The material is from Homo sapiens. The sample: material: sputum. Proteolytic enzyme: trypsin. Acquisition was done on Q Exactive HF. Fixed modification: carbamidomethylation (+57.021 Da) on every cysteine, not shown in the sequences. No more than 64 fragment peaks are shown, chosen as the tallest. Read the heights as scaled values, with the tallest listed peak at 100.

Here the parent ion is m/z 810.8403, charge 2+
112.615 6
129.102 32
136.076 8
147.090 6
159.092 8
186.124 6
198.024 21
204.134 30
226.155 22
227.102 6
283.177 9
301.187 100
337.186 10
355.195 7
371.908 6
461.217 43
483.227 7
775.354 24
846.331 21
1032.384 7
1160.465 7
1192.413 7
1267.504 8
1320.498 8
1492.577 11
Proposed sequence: KPECQ[+0.9840]SDWQCPGK (prob. 0.95)
Modifications: deamidation on Q5
Chemical formula: C67H101N19O24S2
Monoisotopic mass: 1619.6708 Da
Mass error: -2.9 ppm
Intensity explained: 82%
Bond coverage: 7 of 12
Precursor neutral mass: 1619.666 Da
Residues the ladder does not order: C4-D7, W8-Q9, G12-K13
Explained peaks:
112.615 6 ?
129.102 32 y1-H2O
136.076 8 ?
147.090 6 ?
159.092 8 immonium W
186.124 6 y2-H2O
198.024 21 ?
204.134 30 y2
226.155 22 b2
227.102 6 internal PE
283.177 9 y3-H2O
301.187 100 y3
337.186 10 b3-H2O
355.195 7 b3
371.908 6 ?
461.217 43 y4
483.227 7 ?
775.354 24 y6
846.331 21 b7
1032.384 7 ?
1160.465 7 b9
1192.413 7 ?
1267.504 8 ?
1320.498 8 b10
1492.577 11 y12